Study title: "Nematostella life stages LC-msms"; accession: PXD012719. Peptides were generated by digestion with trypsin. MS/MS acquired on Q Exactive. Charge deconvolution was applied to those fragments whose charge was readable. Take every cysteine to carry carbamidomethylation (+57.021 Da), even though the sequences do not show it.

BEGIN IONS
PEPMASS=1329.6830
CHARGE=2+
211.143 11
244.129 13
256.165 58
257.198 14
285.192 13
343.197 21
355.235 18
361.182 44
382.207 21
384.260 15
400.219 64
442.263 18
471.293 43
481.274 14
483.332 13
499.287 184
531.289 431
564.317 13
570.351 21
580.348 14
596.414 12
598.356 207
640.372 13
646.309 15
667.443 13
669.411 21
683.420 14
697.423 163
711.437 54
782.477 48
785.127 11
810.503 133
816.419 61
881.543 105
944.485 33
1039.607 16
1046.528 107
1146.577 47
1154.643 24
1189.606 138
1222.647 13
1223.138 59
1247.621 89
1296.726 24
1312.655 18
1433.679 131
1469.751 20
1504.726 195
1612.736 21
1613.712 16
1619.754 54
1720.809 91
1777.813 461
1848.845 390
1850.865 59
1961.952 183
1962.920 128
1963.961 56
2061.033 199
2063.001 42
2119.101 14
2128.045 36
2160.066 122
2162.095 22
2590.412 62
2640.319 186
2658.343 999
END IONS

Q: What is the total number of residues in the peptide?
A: It has 27 residues.

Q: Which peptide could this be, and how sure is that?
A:
- VDKGVVVLAGTDAGETTTQGLDGLGER: secure

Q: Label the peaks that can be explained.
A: y3 at 361.18; y5 at 531.29; y6 at 646.31; y8 at 816.42; y9 at 944.49; y11 at 1146.58; y12 at 1247.62; y14 at 1433.68; y15 at 1504.73; y16 at 1619.75; y17 at 1720.81; y18 at 1777.81; y19 at 1848.85; y20 at 1961.95; y21 at 2061.03; y22 at 2160.07; y25²⁺ at 1222.65; b3 at 343.20; b4 at 400.22; b5 at 499.29; b6 at 598.36; b7 at 697.42; b8 at 810.50; b9 at 881.54; b11 at 1039.61; b12 at 1154.64; b22 at 2128.05; b4-H2O at 382.21; b5-H2O at 481.27; b6-H2O at 580.35; a5 at 471.29; prec at 2658.34; internal DK at 244.13; internal GVV at 256.17; internal KGV at 285.19; internal GVVV at 355.24; internal KGVV at 384.26

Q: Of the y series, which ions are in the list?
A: y3, y5, y6, y8, y9, y11, y12, y14, y15, y16, y17, y18, y19, y20, y21, y22 and y25.

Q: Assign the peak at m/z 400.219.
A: m/z 400.219: b4, the first 4 residues (VDKG), charge 1+.

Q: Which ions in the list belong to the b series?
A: b3, b4, b5, b6, b7, b8, b9, b11, b12 and b22.